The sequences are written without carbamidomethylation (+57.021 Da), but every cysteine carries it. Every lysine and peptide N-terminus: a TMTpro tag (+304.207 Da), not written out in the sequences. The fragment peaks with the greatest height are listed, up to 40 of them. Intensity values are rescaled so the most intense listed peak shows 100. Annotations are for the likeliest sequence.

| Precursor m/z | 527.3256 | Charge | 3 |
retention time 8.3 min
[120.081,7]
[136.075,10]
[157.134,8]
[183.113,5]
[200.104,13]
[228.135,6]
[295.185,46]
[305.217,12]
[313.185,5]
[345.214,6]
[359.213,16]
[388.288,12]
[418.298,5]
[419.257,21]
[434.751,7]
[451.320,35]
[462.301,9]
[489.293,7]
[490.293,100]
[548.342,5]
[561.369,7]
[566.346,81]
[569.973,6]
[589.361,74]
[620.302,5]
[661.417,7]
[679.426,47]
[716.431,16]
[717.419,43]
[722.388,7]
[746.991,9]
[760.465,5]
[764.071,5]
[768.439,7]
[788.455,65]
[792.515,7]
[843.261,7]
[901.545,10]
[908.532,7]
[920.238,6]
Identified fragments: [(490.293, "b2"), (566.346, "y2"), (589.361, "b3"), (788.455, "b5"), (679.426, "y3"), (717.419, "b4"), (451.320, "y1"), (419.257, "b1"), (200.104, "int QA"), (901.545, "b6"), (462.301, "a2"), (792.515, "y4"), (661.417, "y3-18"), (561.369, "a3"), (228.135, "int VQ"), (760.465, "a5"), (313.185, "int QAL")]
Suggested sequence: NAVQALIDK (0.99)
Formula: C58[13C]14H124N14[15N]4O20 | Monoisotopic mass: 1578.9590 Da | Matched intensity: 71% | Cleavages seen: 8 of 8 | Source protein: DGAT1/2-independent enzyme synthesizing storage lipids (TMEM68, Q96MH6) | Protein positions: 299-307 | Protein's organism: Homo sapiens | Neutral mass: 1578.955 Da

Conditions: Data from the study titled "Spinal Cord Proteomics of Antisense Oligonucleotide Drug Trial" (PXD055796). Species of origin: Homo sapiens. Conditions of this sample: run type: fraction series; material: spinal cord tissue; extract: high-pH reversed-phase peptide fraction; fraction: 05. Protease for the digest: trypsin. Peptides were fragmented with HCD and the spectra were recorded on Orbitrap Astral.